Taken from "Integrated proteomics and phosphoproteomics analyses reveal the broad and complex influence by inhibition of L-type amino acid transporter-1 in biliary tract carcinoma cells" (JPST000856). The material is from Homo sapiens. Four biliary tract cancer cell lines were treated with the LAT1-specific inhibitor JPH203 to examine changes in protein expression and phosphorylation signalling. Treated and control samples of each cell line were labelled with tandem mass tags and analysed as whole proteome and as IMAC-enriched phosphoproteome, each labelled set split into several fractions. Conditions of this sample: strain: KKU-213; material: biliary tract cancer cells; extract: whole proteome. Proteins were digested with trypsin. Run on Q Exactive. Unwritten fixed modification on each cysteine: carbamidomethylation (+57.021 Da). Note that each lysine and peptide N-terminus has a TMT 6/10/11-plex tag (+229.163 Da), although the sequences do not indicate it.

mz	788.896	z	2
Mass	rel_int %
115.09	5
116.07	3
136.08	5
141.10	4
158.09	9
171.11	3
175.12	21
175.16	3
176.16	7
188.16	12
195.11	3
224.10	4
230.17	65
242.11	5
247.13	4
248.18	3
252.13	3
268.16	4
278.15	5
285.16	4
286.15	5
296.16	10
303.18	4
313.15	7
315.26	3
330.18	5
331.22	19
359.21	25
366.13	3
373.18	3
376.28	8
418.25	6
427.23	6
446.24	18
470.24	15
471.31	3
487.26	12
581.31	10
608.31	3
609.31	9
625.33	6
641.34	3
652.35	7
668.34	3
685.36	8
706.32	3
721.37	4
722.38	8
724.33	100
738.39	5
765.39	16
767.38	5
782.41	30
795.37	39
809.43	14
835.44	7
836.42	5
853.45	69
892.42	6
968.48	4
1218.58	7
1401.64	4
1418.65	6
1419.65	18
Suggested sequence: ESYDAPPTPSGAR
Est. probability: 99%
Modifications: only the fixed ones
Formula: C65[13C]4H106N17[15N]O24
Bonds covered: 9 of 12
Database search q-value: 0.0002
Observed mass: 1575.777 Da
Identified fragments: [(136.08, "Y immonium"), (158.09, "y1-NH3"), (175.12, "y1"), (195.11, "internal-PP"), (224.10, "internal-PSG-H2O"), (230.17, "cleaved tag"), (242.11, "internal-PSG"), (278.15, "internal-PPT-H2O"), (286.15, "y3-NH3"), (296.16, "internal-PPT"), (303.18, "y3"), (313.15, "internal-PSGA"), (331.22, "a1"), (359.21, "b1"), (366.13, "internal-SYD"), (373.18, "y4-NH3"), (418.25, "a2"), (427.23, "y9^2+"), (446.24, "b2"), (470.24, "y5-NH3"), (487.26, "y5"), (581.31, "a3"), (609.31, "b3"), (668.34, "y7-NH3"), (685.36, "y7"), (706.32, "b4-H2O"), (724.33, "b4"), (765.39, "y8-NH3"), (767.38, "a5"), (782.41, "y8"), (795.37, "b5"), (835.44, "y9-H2O"), (836.42, "y9-NH3"), (853.45, "y9"), (892.42, "b6"), (968.48, "y10"), (1218.58, "y12")]